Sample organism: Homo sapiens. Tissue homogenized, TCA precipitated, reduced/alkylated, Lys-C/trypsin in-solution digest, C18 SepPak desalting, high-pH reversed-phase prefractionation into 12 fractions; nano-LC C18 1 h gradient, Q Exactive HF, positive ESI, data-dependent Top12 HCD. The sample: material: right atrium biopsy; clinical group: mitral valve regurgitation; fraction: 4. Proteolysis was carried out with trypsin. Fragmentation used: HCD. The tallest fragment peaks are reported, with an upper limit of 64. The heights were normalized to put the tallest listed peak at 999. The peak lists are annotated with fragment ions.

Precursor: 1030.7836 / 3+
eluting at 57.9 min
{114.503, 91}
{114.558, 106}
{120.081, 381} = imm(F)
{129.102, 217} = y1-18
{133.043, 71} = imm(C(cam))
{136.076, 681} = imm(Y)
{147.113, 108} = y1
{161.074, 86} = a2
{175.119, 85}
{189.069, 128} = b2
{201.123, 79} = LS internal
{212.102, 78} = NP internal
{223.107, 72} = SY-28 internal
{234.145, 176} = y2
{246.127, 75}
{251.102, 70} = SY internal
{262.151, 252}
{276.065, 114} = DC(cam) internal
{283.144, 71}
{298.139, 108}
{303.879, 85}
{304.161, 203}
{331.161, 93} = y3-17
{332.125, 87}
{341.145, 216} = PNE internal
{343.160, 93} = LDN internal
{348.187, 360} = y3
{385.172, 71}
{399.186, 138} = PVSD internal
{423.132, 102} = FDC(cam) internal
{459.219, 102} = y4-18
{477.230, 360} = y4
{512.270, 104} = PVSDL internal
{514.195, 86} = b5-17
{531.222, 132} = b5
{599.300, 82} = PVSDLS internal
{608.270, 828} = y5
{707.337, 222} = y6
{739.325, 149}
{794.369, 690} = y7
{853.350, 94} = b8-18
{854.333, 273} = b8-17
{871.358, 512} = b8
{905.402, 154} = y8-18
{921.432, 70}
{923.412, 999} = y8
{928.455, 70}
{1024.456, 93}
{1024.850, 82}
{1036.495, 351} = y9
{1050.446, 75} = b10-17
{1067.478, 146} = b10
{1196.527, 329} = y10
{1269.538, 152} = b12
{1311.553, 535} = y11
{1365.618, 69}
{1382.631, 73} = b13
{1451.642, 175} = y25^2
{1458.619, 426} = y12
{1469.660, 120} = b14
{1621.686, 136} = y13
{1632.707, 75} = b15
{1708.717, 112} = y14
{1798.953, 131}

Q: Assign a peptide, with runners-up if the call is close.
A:
1) GMLDNPNEPVSDLSYFDC(cam)IESVMENSK (confident, 99%)